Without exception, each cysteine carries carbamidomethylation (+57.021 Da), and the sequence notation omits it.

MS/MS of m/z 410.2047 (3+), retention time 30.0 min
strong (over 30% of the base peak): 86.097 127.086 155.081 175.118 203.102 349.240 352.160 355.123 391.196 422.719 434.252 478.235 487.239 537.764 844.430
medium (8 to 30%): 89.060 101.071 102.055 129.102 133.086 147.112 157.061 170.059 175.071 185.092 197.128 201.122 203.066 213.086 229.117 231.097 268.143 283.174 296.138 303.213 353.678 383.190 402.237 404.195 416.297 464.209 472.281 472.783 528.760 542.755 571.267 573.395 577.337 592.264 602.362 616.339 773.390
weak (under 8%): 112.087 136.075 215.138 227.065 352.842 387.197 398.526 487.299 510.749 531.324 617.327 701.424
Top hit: GPTEAD[-18.0106]ELMKR (60%); alternatively GPTEADE[-18.0106]LMKR (25%)
Localization is not certain.
Organism: Homo sapiens
Neutral mass: 1227.592 Da
Assigned peaks, assuming the first:
* 175.12 = y1
* 303.21 = y2
* 434.25 = y3
* 773.39 = y6
* 387.20 = y6++
* 844.43 = y7
* 422.72 = y7++
* 487.24 = y8++
* 537.76 = y9++
* 391.20 = y10+++
* 155.08 = b2
* 478.24 = y8-H2O++
* 528.76 = y9-H2O++
* 127.09 = a2
* 404.20 = parent-H2O+++
* 203.10 = internal-TE-CO
* 213.09 = internal-TE-H2O
* 227.07 = internal-D[-18.0106]E
* 231.10 = internal-TE
* 86.10 = imm L/I
* 102.06 = imm E
* 112.09 = imm R-NH3

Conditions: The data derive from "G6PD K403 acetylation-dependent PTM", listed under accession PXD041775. Source organism: Homo sapiens. Enzyme: trypsin. Instrument: Q Exactive; fragmentation: HCD.